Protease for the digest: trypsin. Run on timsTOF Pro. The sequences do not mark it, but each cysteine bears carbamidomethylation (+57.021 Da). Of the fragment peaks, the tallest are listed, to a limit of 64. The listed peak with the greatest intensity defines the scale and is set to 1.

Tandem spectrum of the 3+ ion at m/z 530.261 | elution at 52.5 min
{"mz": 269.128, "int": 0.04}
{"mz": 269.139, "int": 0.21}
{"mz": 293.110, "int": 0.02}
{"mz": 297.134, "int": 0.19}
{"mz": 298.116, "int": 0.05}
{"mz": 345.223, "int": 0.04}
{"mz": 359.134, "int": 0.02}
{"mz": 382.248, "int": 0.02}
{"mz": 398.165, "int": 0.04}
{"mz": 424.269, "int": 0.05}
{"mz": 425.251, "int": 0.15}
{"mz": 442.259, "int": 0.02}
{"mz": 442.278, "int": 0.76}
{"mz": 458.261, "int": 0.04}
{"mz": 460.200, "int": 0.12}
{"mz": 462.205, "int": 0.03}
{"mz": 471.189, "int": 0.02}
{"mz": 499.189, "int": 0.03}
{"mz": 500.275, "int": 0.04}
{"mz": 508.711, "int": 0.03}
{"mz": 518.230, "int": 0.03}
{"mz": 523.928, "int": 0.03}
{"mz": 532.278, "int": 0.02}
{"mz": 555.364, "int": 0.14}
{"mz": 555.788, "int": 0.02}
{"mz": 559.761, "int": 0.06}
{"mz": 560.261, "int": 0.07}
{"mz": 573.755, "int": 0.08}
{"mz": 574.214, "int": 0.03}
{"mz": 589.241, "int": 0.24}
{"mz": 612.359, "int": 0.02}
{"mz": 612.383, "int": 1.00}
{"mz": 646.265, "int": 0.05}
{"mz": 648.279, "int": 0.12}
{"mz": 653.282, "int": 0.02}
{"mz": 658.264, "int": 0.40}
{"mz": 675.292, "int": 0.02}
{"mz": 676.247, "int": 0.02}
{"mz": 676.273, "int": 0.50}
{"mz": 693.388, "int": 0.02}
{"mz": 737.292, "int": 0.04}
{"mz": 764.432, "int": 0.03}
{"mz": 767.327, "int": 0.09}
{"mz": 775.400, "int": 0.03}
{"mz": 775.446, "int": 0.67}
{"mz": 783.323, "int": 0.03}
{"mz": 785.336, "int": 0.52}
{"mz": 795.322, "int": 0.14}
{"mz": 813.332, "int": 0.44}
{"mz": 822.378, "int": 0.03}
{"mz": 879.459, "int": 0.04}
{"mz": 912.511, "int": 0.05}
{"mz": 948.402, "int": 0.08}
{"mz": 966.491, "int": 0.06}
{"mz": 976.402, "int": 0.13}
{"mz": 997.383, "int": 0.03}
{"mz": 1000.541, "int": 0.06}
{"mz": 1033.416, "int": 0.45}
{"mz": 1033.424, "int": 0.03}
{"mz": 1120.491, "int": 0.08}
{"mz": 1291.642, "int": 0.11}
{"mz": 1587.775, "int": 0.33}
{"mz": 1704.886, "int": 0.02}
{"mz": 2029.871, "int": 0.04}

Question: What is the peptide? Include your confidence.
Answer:
1) [Gln->pyro-Glu]-QWYESHYGLPLGR - 99%

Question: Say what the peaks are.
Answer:
298.116  b2
345.223  y3
424.269  y4-H2O
425.251  y4-NH3
442.278  y4
500.275  y9++
555.364  y5
555.788  y10-H2O++
612.383  y6
775.446  y7
912.511  y8
1291.642  y11